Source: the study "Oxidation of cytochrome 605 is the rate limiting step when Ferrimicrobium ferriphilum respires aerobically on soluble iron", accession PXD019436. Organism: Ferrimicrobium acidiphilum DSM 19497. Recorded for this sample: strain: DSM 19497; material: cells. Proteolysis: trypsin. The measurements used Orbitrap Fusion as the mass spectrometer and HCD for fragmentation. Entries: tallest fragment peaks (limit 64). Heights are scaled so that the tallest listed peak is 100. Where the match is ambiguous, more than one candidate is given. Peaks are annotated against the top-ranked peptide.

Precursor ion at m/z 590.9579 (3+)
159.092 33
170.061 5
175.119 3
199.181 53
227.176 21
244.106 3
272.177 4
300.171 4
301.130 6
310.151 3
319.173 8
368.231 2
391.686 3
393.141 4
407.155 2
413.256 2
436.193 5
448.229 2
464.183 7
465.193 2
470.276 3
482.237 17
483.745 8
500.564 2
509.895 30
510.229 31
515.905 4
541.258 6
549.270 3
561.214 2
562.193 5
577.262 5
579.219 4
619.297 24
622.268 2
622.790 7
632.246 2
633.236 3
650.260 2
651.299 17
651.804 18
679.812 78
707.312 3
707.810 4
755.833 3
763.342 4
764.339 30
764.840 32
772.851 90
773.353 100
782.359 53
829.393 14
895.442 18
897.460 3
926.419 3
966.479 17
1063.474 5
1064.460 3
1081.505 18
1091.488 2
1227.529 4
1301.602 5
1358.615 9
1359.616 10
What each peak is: 175.119 [y(1)]; 319.173 [y(3)]; 482.237 [y(4)]; 619.297 [y(5)]; 310.151 [y(5)^2+]; 782.359 [y(6)]; 391.686 [y(6)^2+]; 895.442 [y(7)]; 448.229 [y(7)^2+]; 966.479 [y(8)]; 483.745 [y(8)^2+]; 1081.505 [y(9)]; 541.258 [y(9)^2+]; 622.790 [y(10)^2+]; 1301.602 [y(11)]; 651.299 [y(11)^2+]; 1358.615 [y(12)]; 679.812 [y(12)^2+]; 772.851 [y(13)^2+]; 829.393 [y(14)^2+]; 227.176 [b(2)]; 413.256 [b(3)]; 470.276 [b(4)]; 199.181 [a(2)]; 244.106 [int(WG)]; 272.177 [int(LW-CO)]; 300.171 [int(LW)]; 301.130 [int(YH)]; 393.141 [int(GGYD)]; 407.155 [int(GYDA)]; 159.092 [immonium W]; 651.804 [y(11)^2+ 13C]; 773.353 [y(13)^2+ 13C]; 1359.616 [y(12) 13C]
Assignment: ILWGGYDAIYHYGSR (99%)
Modified residues: none
Monoisotopic mass: 1769.8526 Da
Mass error: -0.4 ppm
Bonds covered: 13 of 14
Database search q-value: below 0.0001
From protein: Gamma-glutamylputrescine oxidoreductase (puuB2, A0A0D8FXG9)
Organism: Ferrimicrobium acidiphilum
Observed mass: 1769.852 Da